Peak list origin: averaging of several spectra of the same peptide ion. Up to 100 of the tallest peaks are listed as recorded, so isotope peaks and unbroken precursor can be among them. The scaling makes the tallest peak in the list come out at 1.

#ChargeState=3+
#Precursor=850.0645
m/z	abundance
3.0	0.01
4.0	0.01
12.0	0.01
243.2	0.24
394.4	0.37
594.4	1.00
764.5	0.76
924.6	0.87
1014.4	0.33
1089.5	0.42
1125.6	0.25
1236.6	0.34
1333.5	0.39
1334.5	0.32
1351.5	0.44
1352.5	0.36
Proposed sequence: EIGYVHSDMGFDAN[+0.9840]SC[+57.0215]AVL[+6.0201]SAIGK
Reliability: 90%
Other candidates: none
Modifications: deamidation on N14, carbamidomethylation on C16 and a heavy SILAC label on L19
Formula: C103[13C]6H168N28O38S2
Intensity explained: 78%
Backbone bonds with an ion: 7 of 23
Protein: S-adenosylmethionine synthase (metK, P0A817)
Residues whose order the peaks leave open: E1-I2, G3-G10, A13-S15, A17-V18, L19-K24
Peak assignments: 243.2 b2; 594.4 y6; 764.5 y8; 924.6 y9; 1014.4 b9-H2O; 1089.5 b10; 1236.6 b11; 1351.5 b12; 1352.5 b12 13C

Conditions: The sample was taken from Escherichia coli. Spectra were acquired by HCD fragmentation. Fragment m/z values are accurate only to about 0.5.